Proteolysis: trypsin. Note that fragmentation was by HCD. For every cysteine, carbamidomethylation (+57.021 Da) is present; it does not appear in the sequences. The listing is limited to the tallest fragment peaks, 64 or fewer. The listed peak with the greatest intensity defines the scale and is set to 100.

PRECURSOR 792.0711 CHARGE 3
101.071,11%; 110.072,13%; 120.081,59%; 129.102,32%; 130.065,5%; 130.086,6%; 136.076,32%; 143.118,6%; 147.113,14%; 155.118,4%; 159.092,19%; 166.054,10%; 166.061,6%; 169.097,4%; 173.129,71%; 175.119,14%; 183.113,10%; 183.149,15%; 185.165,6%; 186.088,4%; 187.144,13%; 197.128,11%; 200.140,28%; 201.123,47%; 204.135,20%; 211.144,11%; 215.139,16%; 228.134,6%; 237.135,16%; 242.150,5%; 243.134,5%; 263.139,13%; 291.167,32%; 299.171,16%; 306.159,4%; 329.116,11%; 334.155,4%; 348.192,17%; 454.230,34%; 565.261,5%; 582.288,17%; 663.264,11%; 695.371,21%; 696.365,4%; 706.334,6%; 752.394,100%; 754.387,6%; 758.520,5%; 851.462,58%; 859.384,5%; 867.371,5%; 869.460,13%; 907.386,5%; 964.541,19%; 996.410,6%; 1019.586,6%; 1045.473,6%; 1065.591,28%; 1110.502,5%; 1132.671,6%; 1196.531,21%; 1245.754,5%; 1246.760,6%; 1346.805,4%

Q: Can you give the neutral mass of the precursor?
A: Taking the proton mass 1.00728 off the m/z and then multiplying by 3 gives 2373.191 Da.

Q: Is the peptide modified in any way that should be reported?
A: Yes, the peptide is modified: oxidation on M8.

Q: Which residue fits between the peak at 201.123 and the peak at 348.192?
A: For a gap of 147.069, the match is phenylalanine (F), with residue mass 147.068.

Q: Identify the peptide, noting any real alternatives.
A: SLFWKEEM[+15.9949]ELTLVGLQYSGK (confident)

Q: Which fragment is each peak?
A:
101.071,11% imm. Q; 110.072,13% ?; 120.081,59% imm. F; 129.102,32% y(1)-H2O; 130.065,5% ?; 130.086,6% y(1)-NH3; 136.076,32% imm. Y; 143.118,6% ?; 147.113,14% y(1); 155.118,4% ?; 159.092,19% imm. W; 166.054,10% ?; 166.061,6% ?; 169.097,4% ?; 173.129,71% a(2); 175.119,14% ?; 183.113,10% b(2)-H2O; 183.149,15% ?; 185.165,6% ?; 186.088,4% ?; 187.144,13% internal LT-CO; 197.128,11% internal LT-H2O; 200.140,28% ?; 201.123,47% b(2); 204.135,20% y(2); 211.144,11% ?; 215.139,16% internal LT; 228.134,6% ?; 237.135,16% ?; 242.150,5% internal LQ; 243.134,5% internal EL; 263.139,13% ?; 291.167,32% y(3); 299.171,16% internal GLQ; 306.159,4% internal FW-CO; 329.116,11% ?; 334.155,4% internal FW; 348.192,17% b(3); 454.230,34% y(4); 565.261,5% y(5)-NH3; 582.288,17% y(5); 663.264,11% ?; 695.371,21% y(6); 696.365,4% ?; 706.334,6% ?; 752.394,100% y(7); 754.387,6% ?; 758.520,5% ?; 851.462,58% y(8); 859.384,5% ?; 867.371,5% ?; 869.460,13% ?; 907.386,5% ?; 964.541,19% y(9); 996.410,6% ?; 1019.586,6% ?; 1045.473,6% ?; 1065.591,28% y(10); 1110.502,5% ?; 1132.671,6% ?; 1196.531,21% b(9); 1245.754,5% ?; 1246.760,6% ?; 1346.805,4% ?